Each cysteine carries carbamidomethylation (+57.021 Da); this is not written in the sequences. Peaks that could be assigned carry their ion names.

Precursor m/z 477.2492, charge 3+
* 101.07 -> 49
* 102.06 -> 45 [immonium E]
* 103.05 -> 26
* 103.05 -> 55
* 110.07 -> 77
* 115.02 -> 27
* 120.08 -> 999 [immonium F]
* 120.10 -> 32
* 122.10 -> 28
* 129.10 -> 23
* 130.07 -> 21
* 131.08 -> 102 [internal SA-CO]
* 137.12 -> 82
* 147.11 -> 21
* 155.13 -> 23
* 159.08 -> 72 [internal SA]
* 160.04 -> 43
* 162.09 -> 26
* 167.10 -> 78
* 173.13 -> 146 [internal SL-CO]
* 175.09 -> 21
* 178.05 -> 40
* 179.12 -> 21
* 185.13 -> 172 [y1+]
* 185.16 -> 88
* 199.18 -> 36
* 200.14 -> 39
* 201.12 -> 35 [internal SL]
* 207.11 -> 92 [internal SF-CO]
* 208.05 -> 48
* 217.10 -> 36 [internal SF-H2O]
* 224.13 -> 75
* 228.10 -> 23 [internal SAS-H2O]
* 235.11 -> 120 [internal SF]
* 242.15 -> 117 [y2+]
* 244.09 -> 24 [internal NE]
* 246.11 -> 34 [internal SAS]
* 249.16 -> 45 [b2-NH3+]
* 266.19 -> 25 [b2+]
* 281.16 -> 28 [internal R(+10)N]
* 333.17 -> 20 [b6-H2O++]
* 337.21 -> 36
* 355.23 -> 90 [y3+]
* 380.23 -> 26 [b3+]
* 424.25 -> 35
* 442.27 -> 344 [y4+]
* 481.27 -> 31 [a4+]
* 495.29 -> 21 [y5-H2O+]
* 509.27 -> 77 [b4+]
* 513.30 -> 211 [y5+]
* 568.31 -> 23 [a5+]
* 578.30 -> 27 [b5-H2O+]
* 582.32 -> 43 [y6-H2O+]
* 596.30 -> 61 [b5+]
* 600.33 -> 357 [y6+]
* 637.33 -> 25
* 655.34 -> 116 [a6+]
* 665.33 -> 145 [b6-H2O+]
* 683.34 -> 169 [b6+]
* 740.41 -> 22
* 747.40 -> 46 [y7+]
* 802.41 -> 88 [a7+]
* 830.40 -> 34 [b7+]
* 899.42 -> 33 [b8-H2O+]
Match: VR(+10)NESSFSASLGR(+10) - 99%
PTMs: a heavy SILAC label on R2 and a heavy SILAC label on R13
Elemental formula: C46[13C]12H96N12[15N]8O21
Calculated monoisotopic mass: 1428.7224 Da
Mass error: +2.3 ppm
Bonds covered: 11 of 12
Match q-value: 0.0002
Observed mass: 1428.726 Da

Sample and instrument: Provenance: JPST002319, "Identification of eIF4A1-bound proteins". The sample was sourced from Homo sapiens. SILAC labelling (light naive, heavy SBP-eIF4A1); streptavidin pulldown from lysates; pulldowns pooled; LC-MS/MS on Q Exactive. Experimental condition: strain: HEK293; material: cells; extract: streptavidin pulldown; silac mix: light naive cells vs heavy SBP-tagged eIF4A1-expressing cells. enzyme=trypsin. Spectra were acquired on Q Exactive.